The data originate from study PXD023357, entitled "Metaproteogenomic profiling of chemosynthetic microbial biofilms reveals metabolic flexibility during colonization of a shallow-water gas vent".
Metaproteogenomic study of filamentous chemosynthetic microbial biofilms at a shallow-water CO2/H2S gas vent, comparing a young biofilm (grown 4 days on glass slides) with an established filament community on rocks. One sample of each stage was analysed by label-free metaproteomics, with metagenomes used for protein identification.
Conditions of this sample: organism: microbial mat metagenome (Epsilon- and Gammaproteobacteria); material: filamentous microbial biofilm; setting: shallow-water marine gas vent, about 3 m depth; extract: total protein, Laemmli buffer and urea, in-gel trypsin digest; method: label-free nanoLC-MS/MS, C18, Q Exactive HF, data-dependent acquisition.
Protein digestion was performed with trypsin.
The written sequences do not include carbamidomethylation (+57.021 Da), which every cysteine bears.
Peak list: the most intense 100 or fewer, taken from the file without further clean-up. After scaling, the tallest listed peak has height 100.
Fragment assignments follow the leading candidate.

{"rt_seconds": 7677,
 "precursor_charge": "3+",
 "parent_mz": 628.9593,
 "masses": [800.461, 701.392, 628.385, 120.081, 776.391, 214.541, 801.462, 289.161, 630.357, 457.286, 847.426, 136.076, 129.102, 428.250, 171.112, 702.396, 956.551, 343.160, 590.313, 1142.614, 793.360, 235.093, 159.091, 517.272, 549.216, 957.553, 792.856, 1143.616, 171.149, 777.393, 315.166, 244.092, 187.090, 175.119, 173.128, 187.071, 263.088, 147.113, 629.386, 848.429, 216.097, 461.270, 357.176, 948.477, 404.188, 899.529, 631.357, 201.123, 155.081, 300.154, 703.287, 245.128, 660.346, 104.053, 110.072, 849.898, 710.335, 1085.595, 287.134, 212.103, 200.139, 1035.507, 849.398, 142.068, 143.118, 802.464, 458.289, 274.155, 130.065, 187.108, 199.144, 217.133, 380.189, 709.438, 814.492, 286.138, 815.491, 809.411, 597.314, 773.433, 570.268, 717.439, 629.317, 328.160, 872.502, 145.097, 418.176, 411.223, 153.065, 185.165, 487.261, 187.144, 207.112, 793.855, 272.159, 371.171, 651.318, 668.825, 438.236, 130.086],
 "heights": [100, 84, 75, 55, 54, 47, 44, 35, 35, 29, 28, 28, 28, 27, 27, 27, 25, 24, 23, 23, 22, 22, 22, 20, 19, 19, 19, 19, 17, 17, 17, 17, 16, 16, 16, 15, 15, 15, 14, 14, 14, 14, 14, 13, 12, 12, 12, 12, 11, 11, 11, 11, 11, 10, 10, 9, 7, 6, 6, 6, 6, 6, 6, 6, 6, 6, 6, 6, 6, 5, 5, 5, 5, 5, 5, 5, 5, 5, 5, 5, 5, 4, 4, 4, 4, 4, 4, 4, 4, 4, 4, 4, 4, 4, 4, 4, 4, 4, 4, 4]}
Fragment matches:
- y1+ +K, 147.113
- y4+ +NSL, 461.270
- y5+ +E, 590.313
- y6+ +W, 776.391
- y7+ +A, 847.426
- y8+ +T, 948.477
- y9+ +S, 1035.507
- y12++ +PGF, 668.825
- b5+, 549.216
- b7+ +PG, 703.287
- y1-H2O+, 129.102
- y1-NH3+, 130.086
- y6-NH3++, 380.189
- int(NSL), 315.166
- int(M[Oxidation]AQA), 418.176
- imm. M, 104.053
- imm. F, 120.081
- imm. W, 159.091
- y6+ 13C, 777.393
- y7+ 13C, 848.429
Sequence: MM[Oxidation]AQAPGFSTAWENSLK, probability 65%; else M[Oxidation]MAQAPGFSTAWENSLK, probability 35%
Neutral mass: 1883.856 Da